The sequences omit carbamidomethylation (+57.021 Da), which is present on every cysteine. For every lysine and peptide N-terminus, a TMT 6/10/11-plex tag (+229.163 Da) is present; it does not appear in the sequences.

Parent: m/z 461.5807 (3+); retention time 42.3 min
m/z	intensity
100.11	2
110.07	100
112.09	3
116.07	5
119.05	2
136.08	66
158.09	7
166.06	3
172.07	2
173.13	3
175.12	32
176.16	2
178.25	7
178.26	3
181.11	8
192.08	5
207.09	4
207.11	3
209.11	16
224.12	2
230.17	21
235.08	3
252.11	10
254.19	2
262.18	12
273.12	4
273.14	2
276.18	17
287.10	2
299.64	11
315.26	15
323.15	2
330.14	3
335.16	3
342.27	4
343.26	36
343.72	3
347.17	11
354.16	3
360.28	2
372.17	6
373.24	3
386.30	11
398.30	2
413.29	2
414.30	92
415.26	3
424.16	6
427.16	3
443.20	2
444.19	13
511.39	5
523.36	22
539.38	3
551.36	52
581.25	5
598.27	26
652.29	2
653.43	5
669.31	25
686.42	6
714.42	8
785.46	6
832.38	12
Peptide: IAHYAHNGDR
ID confidence: firm, 99%
Mods: only the fixed ones
Calculated monoisotopic mass: 1381.7054 Da
Intensity explained: 87%
Bonds covered: 7 of 9
Protein: Molybdopterin oxidoreductase (Dhaf_2648, B8FW62)
Protein positions: 50-59
Observed mass: 1381.720 Da
Order not shown by the fragments: H6-N7, G8-D9
Interpreted peaks:
  110.07 imm. H
  112.09 imm. R-NH3
  136.08 imm. Y
  158.09 y1-NH3
  172.07 internal NG
  175.12 y1
  181.11 internal AH-CO
  209.11 internal AH
  224.12 internal HN-CO
  230.17 tag ion
  252.11 internal HN
  273.12 y2-NH3
  276.18 b3++
  287.10 internal NGD
  299.64 y5++
  315.26 a1
  323.15 internal AHN
  330.14 y3-NH3
  335.16 y6++
  343.26 b1
  347.17 y3
  372.17 internal AHY
  386.30 a2
  414.30 b2
  424.16 internal HNGD
  443.20 y4-H2O
  444.19 y4-NH3
  523.36 a3
  551.36 b3
  581.25 y5-NH3
  598.27 y5
  652.29 y6-NH3
  669.31 y6
  686.42 a4
  714.42 b4
  785.46 b5
  832.38 y7

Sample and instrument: This sample is of Desulfitobacterium hafniense DCB-2 origin. Sample details: strain: DCB-2; material: cells; extract: OFF-Gel peptide fraction; fraction: 10. Proteins were proteolysed with trypsin. The peptide ions were fragmented by HCD; the mass spectrometer was Orbitrap Fusion Lumos.